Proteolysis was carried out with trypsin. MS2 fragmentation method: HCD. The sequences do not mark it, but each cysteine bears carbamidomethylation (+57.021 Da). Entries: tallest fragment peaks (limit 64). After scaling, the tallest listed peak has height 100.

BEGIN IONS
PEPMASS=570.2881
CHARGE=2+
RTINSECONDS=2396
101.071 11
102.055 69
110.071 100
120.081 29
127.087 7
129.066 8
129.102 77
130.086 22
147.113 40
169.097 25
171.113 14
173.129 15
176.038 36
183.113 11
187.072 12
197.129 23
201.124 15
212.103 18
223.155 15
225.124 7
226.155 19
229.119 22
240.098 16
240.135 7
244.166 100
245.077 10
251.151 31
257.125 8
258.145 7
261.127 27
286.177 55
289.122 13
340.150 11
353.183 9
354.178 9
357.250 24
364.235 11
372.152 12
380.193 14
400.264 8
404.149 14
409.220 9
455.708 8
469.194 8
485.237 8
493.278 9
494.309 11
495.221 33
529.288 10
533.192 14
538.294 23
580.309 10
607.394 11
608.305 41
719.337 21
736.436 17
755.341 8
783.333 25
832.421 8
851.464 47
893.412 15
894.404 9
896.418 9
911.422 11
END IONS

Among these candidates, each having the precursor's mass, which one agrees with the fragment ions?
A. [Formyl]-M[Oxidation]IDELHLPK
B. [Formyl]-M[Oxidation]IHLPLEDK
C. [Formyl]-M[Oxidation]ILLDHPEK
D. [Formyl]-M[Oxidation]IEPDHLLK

[Formyl]-M[Oxidation]IDELHLPK, candidate A.

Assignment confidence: 90%
Matched peaks: imm. E = 102.055; imm. H = 110.071; y1-H2O = 129.102; y1-NH3 = 130.086; y1 = 147.113; b1 = 176.038; b2-CH4SO = 225.124; y2-H2O = 226.155; y2 = 244.166; a2 = 261.127; b2 = 289.122; b3-CH4SO = 340.150; y3 = 357.250; int. LHL = 364.235; int. ELH = 380.193; b3 = 404.149; b4-CH4SO = 469.194; int. ELHL = 493.278; y4 = 494.309; int. DELH = 495.221; b4 = 533.192; parent-CH4SO^2 = 538.294; y5 = 607.394; b6-CH4SO = 719.337; y6 = 736.436; a6 = 755.341; b6 = 783.333; b7-CH4SO = 832.421; y7 = 851.464; b7 = 896.418